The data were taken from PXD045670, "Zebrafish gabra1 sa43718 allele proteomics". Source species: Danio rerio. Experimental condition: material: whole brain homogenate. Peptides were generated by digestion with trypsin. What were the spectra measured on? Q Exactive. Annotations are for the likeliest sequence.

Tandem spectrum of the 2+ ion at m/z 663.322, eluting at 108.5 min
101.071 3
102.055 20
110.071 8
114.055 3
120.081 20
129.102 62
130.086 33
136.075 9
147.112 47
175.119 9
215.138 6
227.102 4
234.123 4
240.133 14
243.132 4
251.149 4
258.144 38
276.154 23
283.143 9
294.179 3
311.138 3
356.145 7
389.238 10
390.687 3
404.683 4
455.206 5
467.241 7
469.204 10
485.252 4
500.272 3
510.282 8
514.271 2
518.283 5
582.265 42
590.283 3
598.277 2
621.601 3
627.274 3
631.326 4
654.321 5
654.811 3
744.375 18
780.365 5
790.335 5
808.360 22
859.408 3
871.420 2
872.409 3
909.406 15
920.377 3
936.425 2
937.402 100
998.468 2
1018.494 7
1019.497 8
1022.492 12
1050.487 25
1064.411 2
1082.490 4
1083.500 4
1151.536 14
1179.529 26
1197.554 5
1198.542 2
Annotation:
y1 +K 147.112
y2 +E 276.154
y3 +I 389.238
y4 +E 518.283
y6 +PE 744.375
y7 +D 859.408
b2 +FY 311.138
b3 +R 467.241
b4 +D 582.265
b6 +PE 808.360
b6(2+) 404.683
b7 +E 937.402
b7(2+) 469.204
b8 +I 1050.487
b9 +E 1179.529
y1-18 129.102
y1-17 130.086
y2-18 258.144
y4-18 500.272
y8-17 998.468
b7-17 920.377
a2 283.143
a6 780.365
a7 909.406
a8 1022.492
a9 1151.536
precursor-18(2+) 654.321
precursor-17(2+) 654.811
int. EI-28 215.138
int. PE 227.102
int. EI 243.132
int. PEE 356.145
imm E 102.055
imm F 120.081
imm Y 136.075
Ranking:
1. FYRDPEEIEK (99%)
Chemical formula: C60H88N14O20; Taxon: Danio rerio; Order not shown by the fragments: F1-Y2, P5-E6